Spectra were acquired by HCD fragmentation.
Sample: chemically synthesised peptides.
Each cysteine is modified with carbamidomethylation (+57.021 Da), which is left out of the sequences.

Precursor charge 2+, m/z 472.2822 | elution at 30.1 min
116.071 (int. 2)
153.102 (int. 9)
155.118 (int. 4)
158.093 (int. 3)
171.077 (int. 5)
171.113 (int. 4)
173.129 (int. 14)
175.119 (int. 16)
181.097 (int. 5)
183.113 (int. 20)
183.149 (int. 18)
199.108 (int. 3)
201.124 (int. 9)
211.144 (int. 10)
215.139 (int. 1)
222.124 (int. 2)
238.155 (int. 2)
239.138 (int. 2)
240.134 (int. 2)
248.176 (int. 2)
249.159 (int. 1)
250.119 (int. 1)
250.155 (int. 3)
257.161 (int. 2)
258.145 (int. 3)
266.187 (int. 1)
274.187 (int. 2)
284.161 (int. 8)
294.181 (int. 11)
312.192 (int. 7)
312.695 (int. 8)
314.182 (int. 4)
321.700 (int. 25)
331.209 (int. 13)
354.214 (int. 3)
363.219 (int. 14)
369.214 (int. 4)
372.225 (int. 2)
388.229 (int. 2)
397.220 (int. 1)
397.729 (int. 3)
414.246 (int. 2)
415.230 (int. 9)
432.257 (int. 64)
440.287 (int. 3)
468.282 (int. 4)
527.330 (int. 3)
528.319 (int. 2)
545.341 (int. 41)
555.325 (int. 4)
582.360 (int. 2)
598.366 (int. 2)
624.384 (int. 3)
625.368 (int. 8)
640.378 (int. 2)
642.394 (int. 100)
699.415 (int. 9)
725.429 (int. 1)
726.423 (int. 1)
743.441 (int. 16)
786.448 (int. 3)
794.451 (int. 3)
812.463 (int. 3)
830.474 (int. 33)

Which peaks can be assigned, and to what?
y1 = 175.119; y2 = 274.187; y3 = 331.209; y4 = 432.257; y5 = 545.341; y6 = 642.394; y6++ = 321.700; y7 = 743.441; y7++ = 372.225; y8 = 830.474; b2 = 201.124; y1-NH3 = 158.093; y2-NH3 = 257.161; y3-NH3 = 314.182; y4-H2O = 414.246; y4-NH3 = 415.230; y5-H2O = 527.330; y5-NH3 = 528.319; y6-H2O = 624.384; y6-NH3 = 625.368; y6-H2O++ = 312.695; y7-H2O = 725.429; y7-H2O++ = 363.219; y8-H2O = 812.463; b2-H2O = 183.113; b3-H2O = 284.161; a2 = 173.129; int(TP-CO) = 171.113; int(TP-H2O) = 181.097; int(PL-CO) = 183.149; int(TP) = 199.108; int(PL) = 211.144; int(LT) = 215.139; int(TGV-H2O) = 240.134; int(TGV) = 258.145; int(TPL-H2O) = 294.181; int(TPL) = 312.192; int(PLTG) = 369.214; int(PLTGV) = 468.282

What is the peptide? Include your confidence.
ISTPLTGVR
Certainty: firm

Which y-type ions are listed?
y1, y2, y3, y4, y5, y6, y7 and y8.